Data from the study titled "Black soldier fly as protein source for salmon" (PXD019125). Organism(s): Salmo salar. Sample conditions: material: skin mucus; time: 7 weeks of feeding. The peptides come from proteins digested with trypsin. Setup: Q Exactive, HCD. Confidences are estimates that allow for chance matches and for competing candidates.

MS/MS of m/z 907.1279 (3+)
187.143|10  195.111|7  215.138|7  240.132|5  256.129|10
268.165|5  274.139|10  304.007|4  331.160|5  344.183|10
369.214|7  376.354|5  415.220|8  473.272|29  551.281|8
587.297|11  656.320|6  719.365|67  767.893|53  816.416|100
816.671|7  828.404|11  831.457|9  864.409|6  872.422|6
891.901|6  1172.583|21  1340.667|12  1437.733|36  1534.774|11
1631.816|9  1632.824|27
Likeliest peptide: TATLEASATLEPPPPAPEDEKTPAASK - fairly confident
Molecular formula: C118H191N29O44; Matched intensity: 87%; Cleavages seen: 9 of 26; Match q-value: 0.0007; Species: Salmo salar; Neutral mass: 2718.362 Da; Stretches of unproven order: T1-T3, L4-A6, S7-E11, P15-A16, P17-D19, E20-T22, P23-K27
Marked peaks: 187.143 -> TL-CO internal | 195.111 -> PP internal | 215.138 -> TL internal | 240.132 -> PAA internal | 256.129 -> b3-H2O | 274.139 -> b3 | 331.160 -> ASAT internal | 344.183 -> TLE internal | 369.214 -> b4-H2O | 415.220 -> ATLE internal | 473.272 -> y5 | 587.297 -> b6 | 656.320 -> b7-H2O | 719.365 -> y14^2 | 767.893 -> y15^2 | 816.416 -> y16^2 | 828.404 -> b9-H2O | 831.457 -> y8 | 872.422 -> y17-NH3^2 | 1172.583 -> y11 | 1340.667 -> y13 | 1437.733 -> y14 | 1534.774 -> y15 | 1631.816 -> y16